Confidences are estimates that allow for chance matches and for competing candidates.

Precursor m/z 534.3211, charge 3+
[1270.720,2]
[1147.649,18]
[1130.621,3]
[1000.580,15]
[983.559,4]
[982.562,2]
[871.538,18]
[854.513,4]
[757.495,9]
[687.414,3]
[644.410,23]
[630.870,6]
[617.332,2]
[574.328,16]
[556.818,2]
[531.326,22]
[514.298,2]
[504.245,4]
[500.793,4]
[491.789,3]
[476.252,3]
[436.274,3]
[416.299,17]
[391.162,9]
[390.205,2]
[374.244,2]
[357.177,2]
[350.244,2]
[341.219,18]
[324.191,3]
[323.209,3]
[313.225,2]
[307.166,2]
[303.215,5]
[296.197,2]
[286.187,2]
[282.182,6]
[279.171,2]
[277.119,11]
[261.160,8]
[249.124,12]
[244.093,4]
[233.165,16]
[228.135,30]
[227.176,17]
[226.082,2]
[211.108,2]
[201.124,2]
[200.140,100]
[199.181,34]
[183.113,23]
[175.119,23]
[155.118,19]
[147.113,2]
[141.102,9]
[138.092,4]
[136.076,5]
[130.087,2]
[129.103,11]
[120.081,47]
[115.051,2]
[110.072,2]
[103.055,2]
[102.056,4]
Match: NLLIFENLIDLKR (prob. 0.99)
Molecular formula: C74H125N19O20
Explained intensity: 84%
Bonds covered: 11 of 12
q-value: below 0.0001
From protein: DNA-dependent protein kinase catalytic subunit (PRKDC, P78527)
Protein positions: 1974-1986
Precursor neutral mass: 1599.941 Da
Residues the ladder does not order: N1-L2
Fragment ions:
175.12	y1+
303.22	y2+
416.30	y3+
531.33	y4+
644.41	y5+
757.50	y6+
871.54	y7+
436.27	y7++
1000.58	y8+
500.79	y8++
1147.65	y9+
574.33	y9++
630.87	y10++
687.41	y11++
228.14	b2+
341.22	b3+
286.19	y2-NH3+
514.30	y4-NH3+
854.51	y7-NH3+
982.56	y8-H2O+
983.56	y8-NH3+
491.79	y8-H2O++
1130.62	y9-NH3+
211.11	b2-NH3+
323.21	b3-H2O+
324.19	b3-NH3+
200.14	a2+
313.23	a3+
199.18	int. LL-CO
226.08	int. EN-H2O
227.18	int. LL
233.17	int. IF-CO
244.09	int. EN
249.12	int. FE-CO
261.16	int. IF
277.12	int. FE
357.18	int. ENL
374.24	int. LIF
390.21	int. IFE
391.16	int. FEN
504.25	int. IFEN
102.06	imm E
120.08	imm F

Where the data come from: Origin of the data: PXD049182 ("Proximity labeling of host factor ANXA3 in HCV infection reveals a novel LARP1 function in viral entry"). The study looks for host proteins near annexin A3 (ANXA3) in hepatitis C virus-infected hepatoma cells, using BioID2 proximity labeling with SILAC quantification. ANXA3-BioID2 or BioID2-only cells, HCV-infected or uninfected, were biotin-labeled. Sample conditions: organism: Homo sapiens; hepatitis C virus; strain: Huh7.5; material: cell lysate streptavidin pull-down; extract: biotinylated proteins, streptavidin enrichment, in-gel trypsin digest. Digestion enzyme: trypsin. The instrument in this experiment was Q Exactive; ions were fragmented by HCD.